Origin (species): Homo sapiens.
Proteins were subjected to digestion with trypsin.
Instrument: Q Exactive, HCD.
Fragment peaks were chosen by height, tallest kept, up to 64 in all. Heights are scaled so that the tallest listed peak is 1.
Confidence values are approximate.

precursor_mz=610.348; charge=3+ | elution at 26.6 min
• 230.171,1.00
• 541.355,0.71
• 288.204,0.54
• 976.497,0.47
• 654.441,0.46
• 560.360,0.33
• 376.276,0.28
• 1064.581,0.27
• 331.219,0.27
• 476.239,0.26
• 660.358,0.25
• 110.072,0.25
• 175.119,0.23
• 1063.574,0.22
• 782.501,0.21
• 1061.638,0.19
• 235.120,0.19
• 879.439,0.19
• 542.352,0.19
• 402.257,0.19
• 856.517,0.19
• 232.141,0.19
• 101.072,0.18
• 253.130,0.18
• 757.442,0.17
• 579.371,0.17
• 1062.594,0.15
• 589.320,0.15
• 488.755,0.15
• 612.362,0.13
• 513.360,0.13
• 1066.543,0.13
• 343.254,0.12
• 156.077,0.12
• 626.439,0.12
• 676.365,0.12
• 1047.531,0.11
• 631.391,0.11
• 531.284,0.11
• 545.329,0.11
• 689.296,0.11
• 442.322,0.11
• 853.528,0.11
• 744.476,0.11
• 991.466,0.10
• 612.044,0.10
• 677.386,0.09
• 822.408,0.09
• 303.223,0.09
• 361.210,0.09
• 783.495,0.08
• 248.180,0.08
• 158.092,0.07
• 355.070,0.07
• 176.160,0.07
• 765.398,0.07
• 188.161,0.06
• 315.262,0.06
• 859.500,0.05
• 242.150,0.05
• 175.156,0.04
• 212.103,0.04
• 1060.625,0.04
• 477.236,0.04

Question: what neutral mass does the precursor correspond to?
Computed: 1828.022 Da. Method: (m/z − 1.00728) × 3.

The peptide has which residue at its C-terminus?
R = arginine.

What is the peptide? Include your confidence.
[TMT6plex]-TPLLQAPGGPHQDLR
Confidence: confident, 99%
Runners-up: none

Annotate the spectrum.
| m/z | ion |
|---|---|
| 175.119 | y1 |
| 288.204 | y2 |
| 531.284 | y4 |
| 765.398 | y6 |
| 822.408 | y7 |
| 879.439 | y8 |
| 976.497 | y9 |
| 488.755 | y9²⁺ |
| 1047.531 | y10 |
| 331.219 | b1 |
| 541.355 | b3 |
| 654.441 | b4 |
| 782.501 | b5 |
| 853.528 | b6 |
| 158.092 | y1-NH3 |
| 303.223 | a1 |
| 513.360 | a3 |
| 212.103 | int. PGG |
| 101.072 | imm. Q |
| 110.072 | imm. H |
| 230.171 | tag ion |

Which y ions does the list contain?
y1, y2, y4, y6, y7, y8, y9 and y10.

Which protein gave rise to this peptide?
V-type proton ATPase 116 kDa subunit a 3 (TCIRG1, Q13488), residues 152 to 166.

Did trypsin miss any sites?
No.